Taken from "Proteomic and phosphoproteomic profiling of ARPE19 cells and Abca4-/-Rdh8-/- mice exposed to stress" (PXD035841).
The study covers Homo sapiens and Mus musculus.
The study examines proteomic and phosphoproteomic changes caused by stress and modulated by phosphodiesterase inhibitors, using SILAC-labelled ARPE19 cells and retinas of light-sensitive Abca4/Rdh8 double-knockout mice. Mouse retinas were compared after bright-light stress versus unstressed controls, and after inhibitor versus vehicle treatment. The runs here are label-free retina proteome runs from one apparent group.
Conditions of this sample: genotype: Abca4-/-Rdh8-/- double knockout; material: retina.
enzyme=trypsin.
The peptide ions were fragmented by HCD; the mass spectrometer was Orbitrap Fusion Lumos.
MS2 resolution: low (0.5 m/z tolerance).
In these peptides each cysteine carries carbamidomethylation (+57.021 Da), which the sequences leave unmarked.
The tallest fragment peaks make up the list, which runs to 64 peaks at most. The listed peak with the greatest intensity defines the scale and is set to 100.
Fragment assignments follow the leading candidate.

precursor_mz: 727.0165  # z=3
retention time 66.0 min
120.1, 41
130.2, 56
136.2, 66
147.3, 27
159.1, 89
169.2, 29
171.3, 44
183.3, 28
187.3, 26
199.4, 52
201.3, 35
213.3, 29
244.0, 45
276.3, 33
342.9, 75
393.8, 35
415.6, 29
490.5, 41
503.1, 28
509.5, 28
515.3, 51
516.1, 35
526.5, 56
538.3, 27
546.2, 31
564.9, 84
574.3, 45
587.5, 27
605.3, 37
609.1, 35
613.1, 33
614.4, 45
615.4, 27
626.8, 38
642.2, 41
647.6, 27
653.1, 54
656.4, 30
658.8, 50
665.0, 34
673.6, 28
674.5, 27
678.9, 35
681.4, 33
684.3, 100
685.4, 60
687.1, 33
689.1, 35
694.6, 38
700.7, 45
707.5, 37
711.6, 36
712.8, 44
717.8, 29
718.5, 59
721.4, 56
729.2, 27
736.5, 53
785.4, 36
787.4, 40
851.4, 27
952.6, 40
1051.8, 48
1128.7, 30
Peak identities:
147.3  y1
276.3  y2
490.5  y4
736.5  y6
851.4  y7
952.6  y8
1051.8  y9
718.5  y13++
171.3  b2
1128.7  b12
564.9  b12++
614.4  b13++
665.0  b14++
587.5  y5-H2O
721.4  parent-H2O+++
Rank 1: IGLGCGEGGEVVVTDMDTIEK - confident, 99%
Mods: only the fixed ones
Monoisotopic mass: 2178.0184 Da
Precursor mass error: +4.2 ppm
Matched intensity: 25%
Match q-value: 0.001
From protein: Ubiquitin-like modifier-activating enzyme 1 (Uba1, Q02053)
Position in protein: 490-510
Termini: one end was not made by the enzyme
Order not fixed by the main ion series: I1-G2, L3-G8, G9-V12, M16-D17, T18-I19